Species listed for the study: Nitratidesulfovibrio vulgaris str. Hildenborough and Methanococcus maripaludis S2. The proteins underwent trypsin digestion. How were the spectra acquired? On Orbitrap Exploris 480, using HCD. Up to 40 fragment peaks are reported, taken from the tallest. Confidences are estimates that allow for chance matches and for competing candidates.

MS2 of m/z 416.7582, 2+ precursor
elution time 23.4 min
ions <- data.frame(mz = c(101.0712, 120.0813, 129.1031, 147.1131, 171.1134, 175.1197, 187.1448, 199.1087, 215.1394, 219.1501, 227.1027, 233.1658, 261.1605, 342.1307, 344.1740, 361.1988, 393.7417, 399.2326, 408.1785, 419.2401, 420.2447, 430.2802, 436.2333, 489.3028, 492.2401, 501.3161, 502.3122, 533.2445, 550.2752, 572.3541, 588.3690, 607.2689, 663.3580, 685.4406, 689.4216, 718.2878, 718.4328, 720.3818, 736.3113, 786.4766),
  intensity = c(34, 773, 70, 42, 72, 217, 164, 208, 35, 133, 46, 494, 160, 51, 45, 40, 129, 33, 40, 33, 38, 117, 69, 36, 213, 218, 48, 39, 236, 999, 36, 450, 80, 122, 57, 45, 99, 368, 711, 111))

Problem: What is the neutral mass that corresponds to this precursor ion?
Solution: The value is 831.502 Da, the product of (m/z − 1.00728) and 2.

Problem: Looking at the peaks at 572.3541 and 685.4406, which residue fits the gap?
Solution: Between the peaks lies a gap of 113.0865, matching leucine or isoleucine (L/I), for which the residue mass is 113.0841.

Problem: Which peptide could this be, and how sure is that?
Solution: FLAAAALR - 0.99

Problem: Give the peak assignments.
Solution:
175.1197  y1
430.2802  y4
501.3161  y5
572.3541  y6
685.4406  y7
261.1605  b2
233.1658  a2
120.0813  imm(F)
Another precursor seems to contribute: IGINGFGR, 2+, precursor 417.24. Ions: b2 171.1134, y4 436.2333, y5 550.2752, y6 663.3580, y7 720.3818